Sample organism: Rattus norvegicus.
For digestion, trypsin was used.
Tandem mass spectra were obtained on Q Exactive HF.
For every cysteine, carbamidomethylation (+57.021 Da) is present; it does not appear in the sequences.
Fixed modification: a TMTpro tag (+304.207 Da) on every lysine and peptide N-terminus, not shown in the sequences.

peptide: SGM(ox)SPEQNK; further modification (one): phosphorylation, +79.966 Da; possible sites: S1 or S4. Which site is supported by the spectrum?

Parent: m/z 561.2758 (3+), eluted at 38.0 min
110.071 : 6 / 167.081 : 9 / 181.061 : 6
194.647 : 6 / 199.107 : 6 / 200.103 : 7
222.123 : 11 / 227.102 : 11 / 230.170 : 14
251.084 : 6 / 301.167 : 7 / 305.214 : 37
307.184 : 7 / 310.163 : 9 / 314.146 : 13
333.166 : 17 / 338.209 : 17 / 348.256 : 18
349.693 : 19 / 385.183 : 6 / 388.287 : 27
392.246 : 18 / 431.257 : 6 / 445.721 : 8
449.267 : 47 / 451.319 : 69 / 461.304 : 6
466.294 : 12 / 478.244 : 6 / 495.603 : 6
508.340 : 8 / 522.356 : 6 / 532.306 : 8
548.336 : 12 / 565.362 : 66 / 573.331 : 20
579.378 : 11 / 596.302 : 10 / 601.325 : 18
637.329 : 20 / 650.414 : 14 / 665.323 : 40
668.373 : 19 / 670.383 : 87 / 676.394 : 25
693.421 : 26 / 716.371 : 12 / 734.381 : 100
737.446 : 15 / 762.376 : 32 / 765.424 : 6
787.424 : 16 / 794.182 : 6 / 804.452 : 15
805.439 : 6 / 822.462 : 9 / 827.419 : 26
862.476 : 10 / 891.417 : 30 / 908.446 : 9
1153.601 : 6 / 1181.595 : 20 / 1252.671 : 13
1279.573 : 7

ion(s): b(1) at 392.246, b(2) at 449.267 and b(3) at 596.302 | fits: S4 | does not fit: S1. The peptide is SGM(ox)S(ph)PEQNK, with the modification on S4.

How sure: confident, 99%
Fragment matches:
| m/z | ion |
|---|---|
| 305.214 | tag ion |
| 392.246 | b(1) |
| 431.257 | b(2)-H2O |
| 449.267 | b(2) |
| 451.319 | y(1) |
| 532.306 | b(3)-CH4SO |
| 548.336 | y(2)-NH3 |
| 565.362 | y(2) |
| 596.302 | b(3) |
| 665.323 | b(4)-H3PO4 |
| 676.394 | y(3)-NH3 |
| 693.421 | y(3) |
| 762.376 | b(5)-H3PO4 |
| 804.452 | y(4)-H2O |
| 805.439 | y(4)-NH3 |
| 822.462 | y(4) |
| 891.417 | b(6)-H3PO4 |